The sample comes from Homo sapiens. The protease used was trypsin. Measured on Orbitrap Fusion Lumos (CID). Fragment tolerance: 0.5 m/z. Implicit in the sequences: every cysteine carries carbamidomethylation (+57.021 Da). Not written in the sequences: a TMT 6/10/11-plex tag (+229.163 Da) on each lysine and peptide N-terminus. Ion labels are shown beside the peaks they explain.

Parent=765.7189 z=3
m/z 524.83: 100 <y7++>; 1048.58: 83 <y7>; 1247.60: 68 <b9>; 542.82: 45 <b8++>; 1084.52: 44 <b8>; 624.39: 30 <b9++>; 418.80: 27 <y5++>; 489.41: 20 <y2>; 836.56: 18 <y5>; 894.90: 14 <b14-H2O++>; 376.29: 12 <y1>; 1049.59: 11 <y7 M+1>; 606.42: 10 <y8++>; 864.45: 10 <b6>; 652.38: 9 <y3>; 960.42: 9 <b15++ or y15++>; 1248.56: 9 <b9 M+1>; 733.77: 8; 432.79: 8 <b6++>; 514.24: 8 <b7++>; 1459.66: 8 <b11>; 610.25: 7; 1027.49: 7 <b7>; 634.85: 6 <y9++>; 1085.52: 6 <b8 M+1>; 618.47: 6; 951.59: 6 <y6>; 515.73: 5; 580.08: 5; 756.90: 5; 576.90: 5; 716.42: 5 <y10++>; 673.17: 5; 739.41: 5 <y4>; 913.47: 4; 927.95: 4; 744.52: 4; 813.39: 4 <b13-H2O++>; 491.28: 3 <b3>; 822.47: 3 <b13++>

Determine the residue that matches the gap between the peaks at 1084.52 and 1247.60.
Here the gap is 163.08, a match for tyrosine (Y) with its residue mass of 163.06.

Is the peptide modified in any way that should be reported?
Yes, it carries oxidation on M6.

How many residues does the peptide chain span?
16 residues long.

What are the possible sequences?
- FGGPEM[+15.9949]YGYPDPSYLK: 0.99

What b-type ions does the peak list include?
b3, b6, b7, b8, b9, b11 and b13.

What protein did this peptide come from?
E3 ubiquitin-protein ligase DTX3L (DTX3L, Q8TDB6), residues 713 to 728.

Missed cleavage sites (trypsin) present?
No site was missed.

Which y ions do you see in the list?
y1, y2, y3, y4, y5, y6, y7, y8, y9 and y10.